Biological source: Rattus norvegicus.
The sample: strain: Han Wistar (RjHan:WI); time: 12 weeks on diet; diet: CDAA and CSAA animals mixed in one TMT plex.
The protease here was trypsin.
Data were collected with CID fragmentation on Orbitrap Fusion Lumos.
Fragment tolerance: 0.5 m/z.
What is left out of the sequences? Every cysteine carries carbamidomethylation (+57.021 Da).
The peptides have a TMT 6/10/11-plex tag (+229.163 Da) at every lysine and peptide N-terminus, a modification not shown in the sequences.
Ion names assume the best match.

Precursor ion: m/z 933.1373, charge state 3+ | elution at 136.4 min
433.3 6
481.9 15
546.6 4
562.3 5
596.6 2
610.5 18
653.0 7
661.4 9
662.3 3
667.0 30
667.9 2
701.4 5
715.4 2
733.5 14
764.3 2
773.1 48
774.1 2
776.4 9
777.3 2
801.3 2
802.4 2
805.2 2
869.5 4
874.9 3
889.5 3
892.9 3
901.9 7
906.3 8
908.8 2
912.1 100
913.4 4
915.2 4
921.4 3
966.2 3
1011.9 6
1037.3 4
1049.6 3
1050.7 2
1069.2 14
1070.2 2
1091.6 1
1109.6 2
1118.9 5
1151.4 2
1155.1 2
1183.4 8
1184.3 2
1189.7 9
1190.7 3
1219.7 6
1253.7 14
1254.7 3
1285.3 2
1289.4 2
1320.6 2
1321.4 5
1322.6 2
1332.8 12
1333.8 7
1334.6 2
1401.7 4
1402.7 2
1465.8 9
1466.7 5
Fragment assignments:
433.3 y2
481.9 b4^2+
562.3 y3
610.5 b6^2+
661.4 y4
662.3 y4 isotope
667.0 b7^2+
733.5 y11^2+
773.1 b9^2+
776.4 y5
777.3 y5 isotope
874.9 b11^2+
889.5 y6
1049.6 y7
1050.7 y7 isotope
1069.2 b14^2+
1091.6 b5
1219.7 b6
1253.7 y9
1254.7 y9 isotope
1332.8 b7
1333.8 b7 isotope
1465.8 y11
1466.7 y11 isotope
Best hit: MEKDEQIPDGM(ox)CIDVEGK (99%)
Modified residues: oxidation on M11; Elemental formula: C109[13C]12H200N25[15N]3O40S3; Calculated monoisotopic mass: 2796.3952 Da; Matched intensity: 51%; Bond coverage: 11 of 17; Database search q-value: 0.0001; Precursor neutral mass: 2796.390 Da; Stretches of unproven order: M1-D4, P8-D9, G10-M11, G17-K18